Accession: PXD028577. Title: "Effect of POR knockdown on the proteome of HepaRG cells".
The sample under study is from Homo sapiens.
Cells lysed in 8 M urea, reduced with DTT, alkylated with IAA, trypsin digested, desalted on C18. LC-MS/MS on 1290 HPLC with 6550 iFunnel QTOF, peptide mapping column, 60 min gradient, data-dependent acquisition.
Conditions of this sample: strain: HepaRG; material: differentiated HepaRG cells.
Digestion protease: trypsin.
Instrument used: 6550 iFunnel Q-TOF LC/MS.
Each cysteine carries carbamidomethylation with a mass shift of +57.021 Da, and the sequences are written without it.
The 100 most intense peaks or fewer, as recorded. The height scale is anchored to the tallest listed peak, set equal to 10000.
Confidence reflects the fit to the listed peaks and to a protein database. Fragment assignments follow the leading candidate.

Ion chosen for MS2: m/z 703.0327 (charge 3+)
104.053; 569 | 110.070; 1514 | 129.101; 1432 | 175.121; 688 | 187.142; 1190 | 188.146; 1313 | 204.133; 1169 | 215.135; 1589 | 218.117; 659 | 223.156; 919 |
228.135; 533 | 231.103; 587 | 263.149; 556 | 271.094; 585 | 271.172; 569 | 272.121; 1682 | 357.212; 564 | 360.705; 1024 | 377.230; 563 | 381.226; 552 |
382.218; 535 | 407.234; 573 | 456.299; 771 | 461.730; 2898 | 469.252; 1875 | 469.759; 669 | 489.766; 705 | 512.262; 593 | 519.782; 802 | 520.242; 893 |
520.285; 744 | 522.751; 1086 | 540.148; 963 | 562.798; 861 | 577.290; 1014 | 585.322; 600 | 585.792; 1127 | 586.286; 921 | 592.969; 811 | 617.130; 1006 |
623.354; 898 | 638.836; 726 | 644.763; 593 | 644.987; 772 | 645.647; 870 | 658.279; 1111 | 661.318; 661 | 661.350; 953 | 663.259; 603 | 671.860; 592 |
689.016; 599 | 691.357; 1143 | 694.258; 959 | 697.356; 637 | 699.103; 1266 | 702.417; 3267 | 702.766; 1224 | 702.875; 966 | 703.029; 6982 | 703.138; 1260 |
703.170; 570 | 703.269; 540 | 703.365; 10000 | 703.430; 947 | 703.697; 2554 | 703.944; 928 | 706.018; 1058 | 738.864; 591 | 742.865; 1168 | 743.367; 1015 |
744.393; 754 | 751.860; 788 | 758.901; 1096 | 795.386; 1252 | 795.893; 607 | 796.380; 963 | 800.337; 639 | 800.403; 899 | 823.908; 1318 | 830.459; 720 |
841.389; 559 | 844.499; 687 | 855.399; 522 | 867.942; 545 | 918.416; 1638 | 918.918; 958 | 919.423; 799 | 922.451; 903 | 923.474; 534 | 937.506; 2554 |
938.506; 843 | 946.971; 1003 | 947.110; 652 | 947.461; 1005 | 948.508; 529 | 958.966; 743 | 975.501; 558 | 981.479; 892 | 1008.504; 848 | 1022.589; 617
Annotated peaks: y(9) (937.506); y(9)^2+ (469.252); y(10)^2+ +T (519.782); y(14)^2+ (742.865); y(16)^2+ +HL (867.942); y(18)^2+ +AS (946.971); b(2) +TL (215.135); b(6) (623.354); b(7)^2+ +P (360.705); b(9) +SD (922.451); b(9)^2+ (461.730); b(11)^2+ +FT (585.792); b(18)^2+ (923.474); y(1)-H2O (129.101); y(3)-H2O (357.212); a(2) (187.142); prec-NH3^3+ (697.356); prec^3+ (703.029); H immonium (110.070); y(10)^2+ iso1 (520.285); y(14)^2+ iso1 (743.367); y(9) iso1 (938.506)
First choice: TLASHLPSDFTPAVHASLDK (confidence 0.65)
Precursor neutral mass: 2106.076 Da